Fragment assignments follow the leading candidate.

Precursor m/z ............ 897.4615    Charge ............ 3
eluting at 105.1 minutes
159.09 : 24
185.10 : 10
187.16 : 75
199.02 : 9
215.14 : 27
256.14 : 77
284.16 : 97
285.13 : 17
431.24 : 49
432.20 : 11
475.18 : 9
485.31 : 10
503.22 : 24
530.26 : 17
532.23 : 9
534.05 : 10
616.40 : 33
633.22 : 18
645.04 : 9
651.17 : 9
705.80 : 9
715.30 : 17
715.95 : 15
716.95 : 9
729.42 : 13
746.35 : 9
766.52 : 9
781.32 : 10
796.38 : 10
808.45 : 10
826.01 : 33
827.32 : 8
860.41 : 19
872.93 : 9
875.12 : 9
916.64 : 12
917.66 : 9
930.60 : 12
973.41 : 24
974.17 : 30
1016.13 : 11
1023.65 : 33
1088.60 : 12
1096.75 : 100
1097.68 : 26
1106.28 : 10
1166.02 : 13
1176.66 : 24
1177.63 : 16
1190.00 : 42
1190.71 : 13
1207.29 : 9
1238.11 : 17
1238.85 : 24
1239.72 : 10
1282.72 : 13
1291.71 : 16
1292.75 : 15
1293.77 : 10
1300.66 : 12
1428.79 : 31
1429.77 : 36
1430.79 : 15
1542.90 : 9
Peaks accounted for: imm. W 159.09; a2 187.16; b2 215.14; a3 284.16; y4-H2O 485.31; y4 503.22; y5 616.40; y11++ 715.30; y6 729.42; y20+++ 826.01; y14++ 872.93; y15++ 930.60; y16++ 974.17; y17++ 1023.65; y18++ 1096.75; y19++ 1190.00; y20++ 1238.85; y11 1429.77; y11 M+1 1430.79; y12 1542.90
Proposed peptides: {"TIPWFVSDTTIHDFN[Deamidated]WLIEQVK": 0.60, "TIPWFVSDTTIHDFNWLIEQVK picked at isotope +1": 0.10}
Neutral mass: 2689.363 Da

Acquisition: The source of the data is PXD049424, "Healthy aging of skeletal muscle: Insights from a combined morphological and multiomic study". Biological source: Homo sapiens. Conditions of this sample: material: skeletal muscle biopsy; clinical group: healthy (no neuromuscular disorder); extract: whole tissue protein lysate, tryptic digest. The proteins had been digested by trypsin. Fragmentation: HCD; instrument: Orbitrap Fusion Lumos. Expect fragment mass errors of up to 0.5 m/z.